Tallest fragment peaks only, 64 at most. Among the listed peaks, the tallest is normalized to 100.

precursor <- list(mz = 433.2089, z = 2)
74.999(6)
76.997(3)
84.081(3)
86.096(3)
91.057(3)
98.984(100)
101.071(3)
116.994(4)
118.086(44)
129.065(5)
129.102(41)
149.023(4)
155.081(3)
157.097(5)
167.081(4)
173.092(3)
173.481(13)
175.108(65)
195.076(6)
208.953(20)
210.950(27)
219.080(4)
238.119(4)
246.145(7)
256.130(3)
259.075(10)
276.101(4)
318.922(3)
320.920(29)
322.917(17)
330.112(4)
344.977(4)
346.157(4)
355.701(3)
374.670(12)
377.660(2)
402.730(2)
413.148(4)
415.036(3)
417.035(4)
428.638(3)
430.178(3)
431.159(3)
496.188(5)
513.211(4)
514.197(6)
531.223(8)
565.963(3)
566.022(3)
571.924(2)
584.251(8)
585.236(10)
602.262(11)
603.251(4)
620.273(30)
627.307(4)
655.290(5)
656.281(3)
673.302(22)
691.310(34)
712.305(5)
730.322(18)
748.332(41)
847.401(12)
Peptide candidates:
#1 QM(+15.99)ATTAAGV, 0.99
Molecular formula: C34H60N10O14S | Bond coverage: 4 of 8 | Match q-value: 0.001 | Precursor neutral mass: 864.403 Da | Order not fixed by the main ion series: Q1-M2, A3-A6
Assignments: {"a1": 101.071, "y1": 118.086, "int AG": 129.065, "int AT-H2O": 155.081, "y2-H2O": 157.097, "int AT": 173.092, "y2": 175.108, "int M(+15.99)A": 219.080, "y3": 246.145, "b2-NH3": 259.075, "b2": 276.101, "b3-NH3": 330.112, "b4-H2O": 430.178, "b4-NH3": 431.159, "b5-H2O": 531.223, "b6-H2O": 602.262, "b6-NH3": 603.251, "b6": 620.273, "b7-CH4SO": 627.307, "b7-H2O": 673.302, "b7": 691.310, "b8-H2O": 730.322, "b8": 748.332}

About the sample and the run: The sample was obtained from Homo sapiens. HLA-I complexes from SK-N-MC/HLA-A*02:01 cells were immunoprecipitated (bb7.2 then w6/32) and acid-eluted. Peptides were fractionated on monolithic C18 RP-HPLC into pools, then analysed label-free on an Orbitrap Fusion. Recorded for this sample: run type: fraction series; strain: SK-N-MC expressing HLA-A*02:01; material: cells; health: Ewing sarcoma; treatment: untreated; extract: HLA class I peptides (bb7.2 immunoprecipitation); fraction: 10. Undigested sample; no protease applied. For these measurements the instrument was Orbitrap Fusion.